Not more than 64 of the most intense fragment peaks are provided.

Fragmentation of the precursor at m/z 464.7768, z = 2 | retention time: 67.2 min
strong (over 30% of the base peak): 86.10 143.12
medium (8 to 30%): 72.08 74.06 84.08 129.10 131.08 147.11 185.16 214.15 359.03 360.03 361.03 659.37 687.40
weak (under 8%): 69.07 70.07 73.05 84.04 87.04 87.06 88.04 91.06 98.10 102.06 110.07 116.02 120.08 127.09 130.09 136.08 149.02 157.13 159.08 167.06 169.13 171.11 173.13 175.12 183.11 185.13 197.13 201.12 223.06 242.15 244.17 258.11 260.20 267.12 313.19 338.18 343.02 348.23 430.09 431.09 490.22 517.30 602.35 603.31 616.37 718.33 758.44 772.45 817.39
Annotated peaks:
  147.11 y1 +K
  260.20 y2 +L
  517.30 y4 +EQ
  616.37 y5 +V
  687.40 y6 +A
  758.44 y7 +A
  171.11 b1 +(cam)-L
  242.15 b2 +A
  313.19 b3 +A
  129.10 y1-H2O
  130.09 y1-NH3
  143.12 a1
  214.15 a2
  258.11 internal EQ
  72.08 V immonium
  84.04 E-H2O immonium
  84.08 K-NH3 immonium
  86.10 L/I immonium
  102.06 E immonium
Sequence: (cam)-LAAVEQLK [70%]

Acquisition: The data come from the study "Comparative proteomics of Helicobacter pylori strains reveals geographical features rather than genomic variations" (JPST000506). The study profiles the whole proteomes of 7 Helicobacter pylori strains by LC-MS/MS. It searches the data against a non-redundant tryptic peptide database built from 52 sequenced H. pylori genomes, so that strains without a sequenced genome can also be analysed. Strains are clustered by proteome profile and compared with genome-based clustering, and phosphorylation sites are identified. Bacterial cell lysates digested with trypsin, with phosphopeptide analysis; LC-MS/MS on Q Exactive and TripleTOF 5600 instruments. Sample details: organism: Helicobacter pylori. The peptides come from proteins digested with trypsin.